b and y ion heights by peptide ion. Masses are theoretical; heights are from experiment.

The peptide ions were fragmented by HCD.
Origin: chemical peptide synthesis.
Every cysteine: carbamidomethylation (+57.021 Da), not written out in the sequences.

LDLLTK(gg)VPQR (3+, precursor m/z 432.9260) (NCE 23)
175.1190, 3 [y1] / 200.6188, 14 [y3++] / 229.1183, 16 [b2] / 250.1530, 1 [y4++] /
303.1775, 2 [y2] / 342.2024, 17 [b3] / 371.2219, 5 [y5++] / 399.7396, 3 [b6++] /
400.2303, 100 [y3] / 421.7458, 16 [y6++] / 449.2738, 2 [b7++] / 455.2864, 5 [b4] /
478.2878, 11 [y7++] / 499.2987, 14 [y4] / 534.8298, 13 [y8++] / 556.3341, 6 [b5] /
592.3433, 10 [y9++] / 741.4366, 4 [y5] / 798.4720, 10 [b6] / 842.4843, 6 [y6] /
897.5404, 3 [b7]

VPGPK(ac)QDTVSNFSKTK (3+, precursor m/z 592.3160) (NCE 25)
147.1128, 4 [y1] / 197.1284, 14 [b2] / 248.1605, 7 [y2] / 382.7005, 4 [b7++] /
406.2191, 32 [y7++] / 433.2243, 36 [b8++] / 455.7533, 7 [y8++] / 463.2875, 14 [y4] /
482.7585, 4 [b9++] / 506.2771, 11 [y9++] / 521.3082, 7 [b5] / 526.2745, 11 [b10++] /
610.3559, 14 [y5] / 656.8303, 4 [b12++] / 724.3988, 21 [y6] / 761.3990, 14 [y13++] /
764.3937, 14 [b7] / 789.9097, 100 [y14++] / 811.4308, 82 [y7] / 814.9175, 4 [b15++] /
838.4361, 50 [y15++] / 865.4414, 36 [b8] / 910.4993, 14 [y8] / 964.5098, 14 [b9] /
1165.5848, 4 [b11]

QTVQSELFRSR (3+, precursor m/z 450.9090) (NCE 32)
175.1190, 7 [y1] / 230.1135, 3 [b2] / 262.1510, 5 [y2] / 283.1639, 4 [y4++] /
329.1819, 3 [b3] / 339.7059, 23 [y5++] / 404.2272, 9 [y6++] / 418.2521, 1 [y3] /
447.7432, 96 [y7++] / 511.7725, 100 [y8++] / 561.3067, 84 [y9++] / 565.3205, 3 [y4] /
588.8040, 2 [b10++] / 611.8306, 26 [y10++] / 678.4045, 2 [y5] / 894.4792, 3 [y7]

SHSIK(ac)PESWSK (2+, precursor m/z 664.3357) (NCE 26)
147.1128, 6 [y1] / 225.0982, 100 [b2] / 234.1448, 11 [y2] / 312.1302, 21 [b3] /
420.2242, 5 [y3] / 425.2143, 7 [b4] / 507.2562, 10 [y4] / 595.3198, 31 [b5] /
620.8196, 17 [y10++] / 733.3515, 58 [y6] / 821.4152, 4 [b7] / 903.4570, 29 [y7] /
908.4472, 4 [b8] / 1016.5411, 25 [y8] / 1094.5265, 3 [b9] / 1103.5731, 91 [y9] /
1181.5586, 3 [b10]

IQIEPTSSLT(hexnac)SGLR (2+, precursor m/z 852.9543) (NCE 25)
175.1190, 1 [y1] / 242.1499, 100 [b2] / 345.2245, 2 [y3] / 355.2340, 35 [b3] /
432.2565, 3 [y4] / 484.2766, 52 [b4] / 611.3197, 6 [y10++] / 682.3770, 1 [b6] /
736.3835, 2 [y5] / 769.4091, 2 [b7] / 796.4123, 2 [y13++] / 849.4677, 2 [y6] /
936.4996, 4 [y7] / 969.5251, 1 [b9] / 1023.5317, 4 [y8] / 1124.5793, 2 [y9] /
1221.6321, 87 [y10] / 1350.6747, 22 [y11] / 1463.7588, 28 [y12]

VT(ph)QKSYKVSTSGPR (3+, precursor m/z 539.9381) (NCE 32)
175.1190, 2 [y1] / 259.1401, 1 [y5++] / 272.1717, 1 [y2] / 281.0897, 1 [b2] /
302.6561, 1 [y6++] / 329.1932, 9 [y3] / 352.1903, 1 [y7++] / 416.2252, 25 [y4] /
497.7694, 3 [y9++] / 517.2729, 30 [y5] / 541.2855, 20 [y10++] / 604.3049, 100 [y6] /
605.3329, 41 [y11++] / 669.3622, 10 [y12++] / 703.3734, 54 [y7] / 831.4683, 9 [y8] /
994.5316, 6 [y9] / 1081.5636, 13 [y10]

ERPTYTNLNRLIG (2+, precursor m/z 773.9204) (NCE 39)
189.1234, 9 [y2] / 286.1510, 91 [b2] / 458.3085, 11 [y4] / 484.2514, 7 [b4] /
488.2484, 5 [b8++] / 572.3515, 14 [y5] / 623.3204, 34 [b10++] / 631.3486, 2 [y11++] /
647.3148, 14 [b5] / 679.8624, 9 [b11++] / 685.4355, 11 [y6] / 709.3992, 34 [y12++] /
736.4044, 2 [b12++] / 748.3624, 11 [b6] / 799.4785, 18 [y7] / 862.4053, 39 [b7] /
900.5261, 36 [y8] / 975.4894, 14 [b8] / 1063.5895, 30 [y9] / 1089.5323, 16 [b9] /
1164.6372, 23 [y10] / 1261.6899, 100 [y11]

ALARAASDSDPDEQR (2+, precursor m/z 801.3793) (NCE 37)
175.1190, 10 [y1] / 185.1284, 5 [b2] / 256.1656, 2 [b3] / 303.1775, 22 [y2] /
412.2667, 5 [b4] / 432.2201, 28 [y3] / 554.3409, 1 [b6] / 641.3729, 1 [b7] /
644.2998, 100 [y5] / 756.3999, 25 [b8] / 843.4319, 2 [b9] / 846.3588, 9 [y7] /
958.4589, 83 [b10] / 961.3857, 2 [y8] / 1048.4177, 4 [y9] / 1119.4548, 3 [y10] /
1170.5386, 11 [b12] / 1190.4919, 5 [y11] / 1299.5812, 4 [b13]

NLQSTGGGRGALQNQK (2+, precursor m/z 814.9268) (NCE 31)
147.1128, 14 [y1] / 228.1343, 50 [b2] / 275.1714, 7 [y2] / 356.1928, 43 [b3] /
389.2143, 43 [y3] / 443.2249, 7 [b4] / 620.8233, 7 [b13++] / 637.3340, 14 [y13++] /
701.3633, 57 [y14++] / 757.9053, 21 [y15++] / 758.4155, 14 [y7] / 999.4966, 14 [b11] /
1028.5596, 14 [y10] / 1085.5811, 50 [y11] / 1112.5807, 43 [b12] / 1186.6287, 29 [y12] /
1240.6393, 71 [b13] / 1273.6608, 100 [y13] / 1401.7194, 14 [y14]